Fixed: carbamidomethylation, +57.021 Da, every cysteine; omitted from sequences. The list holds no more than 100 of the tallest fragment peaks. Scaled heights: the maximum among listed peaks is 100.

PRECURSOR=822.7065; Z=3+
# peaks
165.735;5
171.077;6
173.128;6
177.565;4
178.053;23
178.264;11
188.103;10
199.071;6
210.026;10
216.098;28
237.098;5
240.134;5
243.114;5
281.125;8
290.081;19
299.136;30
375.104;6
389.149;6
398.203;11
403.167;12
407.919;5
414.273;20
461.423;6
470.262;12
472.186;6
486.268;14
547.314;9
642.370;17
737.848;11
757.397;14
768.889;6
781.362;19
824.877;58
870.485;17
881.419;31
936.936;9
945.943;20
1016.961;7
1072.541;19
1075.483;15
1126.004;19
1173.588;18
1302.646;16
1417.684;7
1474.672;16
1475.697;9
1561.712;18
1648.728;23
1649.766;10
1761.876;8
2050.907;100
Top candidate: NTTVCEISSGDETSDIDRPGGQK (99%)
Modifications: only the fixed ones; Molecular formula: C97H160N30O43S; Intensity explained: 75%; Backbone bonds with an ion: 15 of 22; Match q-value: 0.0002; Taxon: Mus musculus
Peak annotations: 188.103 a2, 199.071 b2-NH3, 216.098 b2, 290.081 int(CE), 299.136 b3-H2O, 389.149 int(VCE), 398.203 b4-H2O, 403.167 int(CEI), 486.268 y5, 642.370 y6, 737.848 y14 2+, 757.397 y7, 781.362 y15 2+, 824.877 y16 2+, 870.485 y8, 881.419 y17 2+, 936.936 y18-H2O 2+, 945.943 y18 2+, 1016.961 y19-H2O 2+, 1072.541 y10, 1075.483 y20 2+, 1126.004 y21 2+, 1173.588 y11, 1302.646 y12, 1474.672 y14, 1561.712 y15, 1648.728 y16, 2050.907 y19

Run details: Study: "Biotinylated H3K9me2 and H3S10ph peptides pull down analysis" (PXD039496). Taxon: Mus musculus. Sample conditions: strain: EGFP-SSC cell line; material: spermatogonial stem cell lysate; treatment: H3S10ph peptide bait; time: 48 h differentiation co-culture; extract: biotin-streptavidin peptide pull-down, on-bead digest. The proteins had been digested by trypsin. The mass spectrometer used for acquisition was Orbitrap Fusion Lumos. The software merged each recognised isotope cluster into one peak at charge 1.